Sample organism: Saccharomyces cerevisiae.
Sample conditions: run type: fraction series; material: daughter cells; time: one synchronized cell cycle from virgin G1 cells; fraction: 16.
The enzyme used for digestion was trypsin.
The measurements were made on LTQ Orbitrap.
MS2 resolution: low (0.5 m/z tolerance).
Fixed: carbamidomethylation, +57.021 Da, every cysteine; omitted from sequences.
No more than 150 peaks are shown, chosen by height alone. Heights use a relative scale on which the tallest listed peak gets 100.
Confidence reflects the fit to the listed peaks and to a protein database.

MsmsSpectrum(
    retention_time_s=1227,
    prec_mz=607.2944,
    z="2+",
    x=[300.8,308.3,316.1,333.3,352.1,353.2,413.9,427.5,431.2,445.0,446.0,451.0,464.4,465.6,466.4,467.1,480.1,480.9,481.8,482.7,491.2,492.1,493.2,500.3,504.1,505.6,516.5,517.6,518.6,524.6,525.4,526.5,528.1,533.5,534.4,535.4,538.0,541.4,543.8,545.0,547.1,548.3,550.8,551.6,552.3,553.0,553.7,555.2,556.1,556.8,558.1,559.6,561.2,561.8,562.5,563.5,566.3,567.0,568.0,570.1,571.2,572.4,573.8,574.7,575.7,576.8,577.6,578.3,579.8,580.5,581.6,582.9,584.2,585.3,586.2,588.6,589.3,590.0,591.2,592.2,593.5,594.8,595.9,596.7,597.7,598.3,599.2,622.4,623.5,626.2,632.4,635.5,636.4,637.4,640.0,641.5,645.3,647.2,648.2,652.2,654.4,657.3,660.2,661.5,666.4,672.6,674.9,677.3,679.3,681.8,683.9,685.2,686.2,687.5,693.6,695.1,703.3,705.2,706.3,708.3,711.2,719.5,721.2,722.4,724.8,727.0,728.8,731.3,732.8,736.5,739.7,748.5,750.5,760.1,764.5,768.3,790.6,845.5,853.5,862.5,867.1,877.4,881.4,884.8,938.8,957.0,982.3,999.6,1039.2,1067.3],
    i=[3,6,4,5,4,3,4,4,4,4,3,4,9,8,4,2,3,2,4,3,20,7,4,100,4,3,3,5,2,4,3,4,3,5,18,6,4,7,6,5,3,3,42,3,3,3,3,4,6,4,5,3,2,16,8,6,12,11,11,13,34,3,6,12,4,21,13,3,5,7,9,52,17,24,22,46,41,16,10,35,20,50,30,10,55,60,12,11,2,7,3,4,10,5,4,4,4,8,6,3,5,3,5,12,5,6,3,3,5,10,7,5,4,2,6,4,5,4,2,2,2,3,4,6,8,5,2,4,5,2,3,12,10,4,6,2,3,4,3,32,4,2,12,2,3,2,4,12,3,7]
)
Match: ITHNFHMGEK
Probability: 0.98
Modified residues: none; Calculated mass: 1212.5710 Da; Share of listed intensity explained: 22%; Bond coverage: 7 of 9; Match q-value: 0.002; Protein: Putative mitochondrial cysteine synthase (MCY1, P53206); Location: 298-307; Residues the ladder does not order: F5-H6, G8-E9
Fragment matches: [(333.3, "y3"), (464.4, "y4"), (748.5, "y6"), (862.5, "y7"), (999.6, "y8"), (500.3, "y8++"), (550.8, "y9++"), (466.4, "b4"), (750.5, "b6"), (881.4, "b7"), (534.4, "b9++"), (598.3, "parent-H2O++")]